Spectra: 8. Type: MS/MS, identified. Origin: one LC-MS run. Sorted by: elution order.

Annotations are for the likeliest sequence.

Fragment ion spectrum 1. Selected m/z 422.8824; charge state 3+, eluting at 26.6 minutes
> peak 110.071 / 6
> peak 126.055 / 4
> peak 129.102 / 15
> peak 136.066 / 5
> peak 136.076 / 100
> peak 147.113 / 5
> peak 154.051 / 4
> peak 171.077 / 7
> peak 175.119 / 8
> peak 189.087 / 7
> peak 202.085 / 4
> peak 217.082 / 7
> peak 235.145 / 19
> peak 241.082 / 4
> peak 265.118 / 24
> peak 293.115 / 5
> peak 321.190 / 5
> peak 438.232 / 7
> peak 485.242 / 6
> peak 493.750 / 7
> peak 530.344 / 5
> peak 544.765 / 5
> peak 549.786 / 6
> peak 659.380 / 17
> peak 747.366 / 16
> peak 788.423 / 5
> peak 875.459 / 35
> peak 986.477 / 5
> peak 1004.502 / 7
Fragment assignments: {"147.113": "y1 +K", "530.344": "y4 +NLR", "659.380": "y5 +E", "788.423": "y6 +E", "875.459": "y7 +S", "438.232": "y7^2+", "1004.502": "y8 +E", "129.102": "y1-18", "321.190": "y5-18^2+", "493.750": "y8-18^2+", "235.145": "a2", "189.087": "internal ES-28", "217.082": "internal ES", "265.118": "internal YE-28", "293.115": "internal YE", "136.076": "imm(Y)"}
Candidates:
1. VYESEENLRK 99%
Molecular formula: C54H87N15O20; Precursor mass error: +0.2 ppm; Bonds covered: 6 of 9

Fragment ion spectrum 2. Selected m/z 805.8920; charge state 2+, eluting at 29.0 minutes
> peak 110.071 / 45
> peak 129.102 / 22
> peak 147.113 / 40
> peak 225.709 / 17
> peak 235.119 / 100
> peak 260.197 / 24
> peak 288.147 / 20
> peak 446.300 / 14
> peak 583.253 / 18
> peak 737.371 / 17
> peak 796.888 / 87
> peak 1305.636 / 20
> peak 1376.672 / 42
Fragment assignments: {"147.113": "y1 +K", "260.197": "y2 +L", "446.300": "y4 +SV", "1305.636": "y12", "1376.672": "y13 +A", "737.371": "y14^2+ +P", "235.119": "b2 +HP", "583.253": "b11^2+", "129.102": "y1-18", "288.147": "b3-18", "796.888": "parent-18^2+", "110.071": "imm(H)"}
Candidates:
1. HPAESNNATNESVLK 90%
Molecular formula: C66H107N21O26; Precursor mass error: -0.1 ppm; Bonds covered: 6 of 14; Source protein: Pyruvate kinase (A0A3Q7IMV7); Position in protein: 979-993

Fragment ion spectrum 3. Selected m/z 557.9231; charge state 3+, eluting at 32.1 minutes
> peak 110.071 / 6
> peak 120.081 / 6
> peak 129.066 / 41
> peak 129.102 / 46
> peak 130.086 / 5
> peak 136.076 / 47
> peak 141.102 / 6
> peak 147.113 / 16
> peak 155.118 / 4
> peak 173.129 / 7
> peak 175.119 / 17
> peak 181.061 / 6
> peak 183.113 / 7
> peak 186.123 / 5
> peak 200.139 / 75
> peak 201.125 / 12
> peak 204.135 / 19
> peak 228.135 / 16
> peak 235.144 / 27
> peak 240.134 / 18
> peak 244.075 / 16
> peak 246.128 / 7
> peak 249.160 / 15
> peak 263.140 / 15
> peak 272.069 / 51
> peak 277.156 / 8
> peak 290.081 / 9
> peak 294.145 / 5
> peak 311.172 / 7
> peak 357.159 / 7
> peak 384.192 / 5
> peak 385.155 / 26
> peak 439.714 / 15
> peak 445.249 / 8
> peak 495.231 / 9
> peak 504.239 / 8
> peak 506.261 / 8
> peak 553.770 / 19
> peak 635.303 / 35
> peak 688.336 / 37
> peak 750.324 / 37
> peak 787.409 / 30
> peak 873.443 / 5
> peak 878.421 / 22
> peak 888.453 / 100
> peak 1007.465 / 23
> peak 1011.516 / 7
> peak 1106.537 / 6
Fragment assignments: {"147.113": "y1 +K", "204.135": "y2 +G", "506.261": "y5 +SSQ", "635.303": "y6 +E", "750.324": "y7 +D", "878.421": "y8 +K", "439.714": "y8^2+", "1007.465": "y9 +E", "504.239": "y9^2+", "1106.537": "y10 +V", "553.770": "y10^2+", "290.081": "b2 +EC(cam)", "129.102": "y1-18", "130.086": "y1-17", "186.123": "y2-18", "495.231": "y9-18^2+", "272.069": "b2-18", "385.155": "b3-18", "136.076": "imm(Y)"}
Candidates:
1. EC(cam)LYVEKDESSQGK 99%
Molecular formula: C69H110N18O28S; Precursor mass error: +1.0 ppm; Bonds covered: 9 of 13; Source protein: Uncharacterized protein (LOC101259966, A0A3Q7ER86); Position in protein: 361-374
Likely interfering peptide: NITVNEAQAR [z=2] - y1 175.119, b2 228.135, y4 445.249, y6 688.336, y7 787.409, y8 888.453

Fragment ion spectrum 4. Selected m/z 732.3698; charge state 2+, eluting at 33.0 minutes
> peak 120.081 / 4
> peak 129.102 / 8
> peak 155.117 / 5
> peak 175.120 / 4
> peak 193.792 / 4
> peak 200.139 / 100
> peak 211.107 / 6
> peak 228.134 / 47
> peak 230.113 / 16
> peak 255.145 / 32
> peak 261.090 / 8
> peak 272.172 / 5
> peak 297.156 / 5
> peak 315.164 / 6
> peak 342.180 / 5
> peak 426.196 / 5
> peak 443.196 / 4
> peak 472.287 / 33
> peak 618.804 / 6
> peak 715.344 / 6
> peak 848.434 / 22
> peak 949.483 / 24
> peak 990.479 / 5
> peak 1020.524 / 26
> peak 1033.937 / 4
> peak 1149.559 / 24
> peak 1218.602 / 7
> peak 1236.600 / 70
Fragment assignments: {"848.434": "y7", "949.483": "y8 +T", "1020.524": "y9 +A", "1149.559": "y10 +E", "1236.600": "y11 +S", "618.804": "y11^2+", "228.134": "b2 +NL", "315.164": "b3 +S", "129.102": "y1-18", "1218.602": "y11-18", "211.107": "b2-17", "297.156": "b3-18", "426.196": "b4-18", "200.139": "a2"}
Candidates:
1. NLSEATSEEDLKK 90%
Molecular formula: C60H102N16O26; Precursor mass error: +6.8 ppm; Bonds covered: 5 of 12; Source protein: Polyadenylate-binding protein (LOC101258105, A0A3Q7FCR4); Position in protein: 206-218

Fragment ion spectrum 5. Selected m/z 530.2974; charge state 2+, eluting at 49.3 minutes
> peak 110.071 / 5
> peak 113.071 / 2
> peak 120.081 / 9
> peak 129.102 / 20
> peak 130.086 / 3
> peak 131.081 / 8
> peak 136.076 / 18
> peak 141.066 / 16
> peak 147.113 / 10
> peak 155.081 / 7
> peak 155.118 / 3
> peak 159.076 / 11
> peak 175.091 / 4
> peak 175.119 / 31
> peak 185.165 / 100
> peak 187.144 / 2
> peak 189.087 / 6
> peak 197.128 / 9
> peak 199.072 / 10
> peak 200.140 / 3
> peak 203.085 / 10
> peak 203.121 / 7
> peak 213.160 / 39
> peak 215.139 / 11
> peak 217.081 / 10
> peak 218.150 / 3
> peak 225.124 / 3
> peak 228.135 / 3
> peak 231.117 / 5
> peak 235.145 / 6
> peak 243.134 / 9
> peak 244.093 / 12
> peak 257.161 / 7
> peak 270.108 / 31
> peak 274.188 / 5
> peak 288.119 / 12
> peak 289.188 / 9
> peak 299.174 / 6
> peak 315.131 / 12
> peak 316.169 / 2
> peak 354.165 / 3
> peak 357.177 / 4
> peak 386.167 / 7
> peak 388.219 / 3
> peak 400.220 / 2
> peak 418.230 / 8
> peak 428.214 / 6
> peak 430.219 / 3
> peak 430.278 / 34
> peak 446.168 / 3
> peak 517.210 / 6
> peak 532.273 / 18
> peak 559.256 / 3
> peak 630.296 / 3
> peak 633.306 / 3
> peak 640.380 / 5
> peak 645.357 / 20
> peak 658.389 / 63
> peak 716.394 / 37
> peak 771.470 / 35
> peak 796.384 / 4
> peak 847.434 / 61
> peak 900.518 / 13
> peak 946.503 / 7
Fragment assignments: {"147.113": "y1 +K", "218.150": "y2 +A", "289.188": "y3 +A", "418.230": "y4 +E", "532.273": "y5 +N", "645.357": "y6 +I", "716.394": "y7 +A", "847.434": "y8 +M", "946.503": "y9 +V", "213.160": "b2 +IV", "129.102": "y1-18", "130.086": "y1-17", "200.140": "y2-18", "400.220": "y4-18", "185.165": "a2", "299.174": "internal AIN", "315.131": "internal NEA", "316.169": "internal MAI", "357.177": "internal INE", "386.167": "internal NEAA", "428.214": "internal AINE"}
Candidates:
1. IVMAINEAAK 99%
Molecular formula: C46H82N12O14S; Precursor mass error: +0.8 ppm; Bonds covered: 9 of 9; Source protein: Band 7 domain-containing protein (LOC101254460, A0A3Q7FMF5); Position in protein: 202-211

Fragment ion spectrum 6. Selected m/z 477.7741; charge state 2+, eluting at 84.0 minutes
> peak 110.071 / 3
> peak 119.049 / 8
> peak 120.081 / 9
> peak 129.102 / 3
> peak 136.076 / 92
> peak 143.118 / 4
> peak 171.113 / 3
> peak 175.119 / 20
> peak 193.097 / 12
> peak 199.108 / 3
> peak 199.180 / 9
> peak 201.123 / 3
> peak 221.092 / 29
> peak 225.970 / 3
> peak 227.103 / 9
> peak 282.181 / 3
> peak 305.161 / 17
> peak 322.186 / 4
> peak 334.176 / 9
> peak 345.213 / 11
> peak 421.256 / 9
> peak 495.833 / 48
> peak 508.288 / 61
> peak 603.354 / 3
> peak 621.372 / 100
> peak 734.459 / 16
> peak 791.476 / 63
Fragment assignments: {"175.119": "y1 +R", "322.186": "y2 +F", "421.256": "y3 +V", "508.288": "y4 +S", "621.372": "y5 +L", "734.459": "y6 +I", "791.476": "y7 +G", "221.092": "b2 +YG", "334.176": "b3 +I", "305.161": "y2-17", "193.097": "a2", "143.118": "internal GI-28", "171.113": "internal GI", "201.123": "internal LS", "120.081": "imm(F)", "136.076": "imm(Y)"}
Candidates:
1. YGILSVFR 99%
Molecular formula: C46H71N11O11; Precursor mass error: +0.2 ppm; Bonds covered: 7 of 7; Source protein: Uncharacterized protein (A0A3Q7FHC5); Position in protein: 55-62

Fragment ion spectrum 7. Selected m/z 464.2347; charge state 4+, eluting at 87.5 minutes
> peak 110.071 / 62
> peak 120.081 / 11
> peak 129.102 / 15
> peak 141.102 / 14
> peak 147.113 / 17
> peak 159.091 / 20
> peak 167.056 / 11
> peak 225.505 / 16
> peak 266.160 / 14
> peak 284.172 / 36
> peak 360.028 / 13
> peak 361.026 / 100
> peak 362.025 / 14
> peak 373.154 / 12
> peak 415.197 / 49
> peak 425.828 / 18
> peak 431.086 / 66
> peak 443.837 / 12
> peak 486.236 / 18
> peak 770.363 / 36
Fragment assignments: {"147.113": "y1 +K", "284.172": "y2 +H", "770.363": "y6", "415.197": "b3 +LWD", "486.236": "b4 +A", "129.102": "y1-18", "266.160": "y2-18", "110.071": "imm(H)", "120.081": "imm(F)", "159.091": "imm(W)"}
Candidates:
1. LWDALTGDVLHSFDHK 90%
Molecular formula: C85H124N22O25; Precursor mass error: -0.6 ppm; Bonds covered: 5 of 15; Source protein: Serine-threonine kinase receptor-associated protein (A0A3Q7FUV3); Position in protein: 87-102

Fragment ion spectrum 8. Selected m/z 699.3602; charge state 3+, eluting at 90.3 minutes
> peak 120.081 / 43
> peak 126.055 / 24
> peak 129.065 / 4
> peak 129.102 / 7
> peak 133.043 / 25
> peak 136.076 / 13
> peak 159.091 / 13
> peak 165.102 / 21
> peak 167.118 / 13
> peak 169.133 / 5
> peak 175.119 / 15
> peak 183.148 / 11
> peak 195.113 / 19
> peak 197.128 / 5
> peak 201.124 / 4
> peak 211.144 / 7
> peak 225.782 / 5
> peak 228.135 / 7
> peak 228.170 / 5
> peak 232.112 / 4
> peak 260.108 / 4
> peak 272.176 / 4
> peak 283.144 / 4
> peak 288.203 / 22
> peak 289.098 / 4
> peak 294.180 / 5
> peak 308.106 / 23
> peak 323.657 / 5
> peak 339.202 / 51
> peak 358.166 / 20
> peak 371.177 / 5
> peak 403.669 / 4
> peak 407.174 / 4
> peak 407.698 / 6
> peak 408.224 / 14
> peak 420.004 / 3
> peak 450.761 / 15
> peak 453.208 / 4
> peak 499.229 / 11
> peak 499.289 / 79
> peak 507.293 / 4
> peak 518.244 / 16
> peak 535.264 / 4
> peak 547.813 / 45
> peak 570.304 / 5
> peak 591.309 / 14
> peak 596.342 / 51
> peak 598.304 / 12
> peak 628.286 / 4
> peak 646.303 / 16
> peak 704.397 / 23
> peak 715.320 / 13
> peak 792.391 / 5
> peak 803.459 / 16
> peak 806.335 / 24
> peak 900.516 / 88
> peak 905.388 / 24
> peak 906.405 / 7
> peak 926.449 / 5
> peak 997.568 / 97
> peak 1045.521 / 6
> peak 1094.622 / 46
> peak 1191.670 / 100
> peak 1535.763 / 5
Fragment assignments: {"175.119": "y1 +R", "288.203": "y2 +L", "591.309": "y5 +SSE", "704.397": "y6 +L", "803.459": "y7 +V", "900.516": "y8 +P", "450.761": "y8^2+", "997.568": "y9 +P", "499.289": "y9^2+", "1094.622": "y10 +P", "547.813": "y10^2+", "1191.670": "y11 +P", "596.342": "y11^2+", "308.106": "b2 +FC(cam)", "518.244": "b4 +PL", "646.303": "b5 +Q", "806.335": "b6 +C(cam)", "628.286": "b5-18", "167.118": "internal PP-28", "169.133": "internal VP-28", "183.148": "internal PL-28", "195.113": "internal PP", "197.128": "internal VP", "201.124": "internal LS", "211.144": "internal PL", "232.112": "internal C(cam)V-28", "260.108": "internal C(cam)V", "289.098": "internal QC(cam)", "294.180": "internal VPP", "339.202": "internal PLQ", "371.177": "internal C(cam)PL", "598.304": "internal PLQC(cam)V", "120.081": "imm(F)", "133.043": "imm(C(cam))"}
Candidates:
1. FC(cam)PLQC(cam)VPPPPVLSSELR 99%
Molecular formula: C94H150N24O26S2; Precursor mass error: -0.3 ppm; Bonds covered: 13 of 17

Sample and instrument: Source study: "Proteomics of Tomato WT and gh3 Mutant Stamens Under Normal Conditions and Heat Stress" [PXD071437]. The sample analysed here came from Solanum lycopersicum. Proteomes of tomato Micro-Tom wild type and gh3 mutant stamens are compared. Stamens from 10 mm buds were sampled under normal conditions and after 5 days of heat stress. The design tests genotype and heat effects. Digestion was done with trypsin. Recorded on Q Exactive.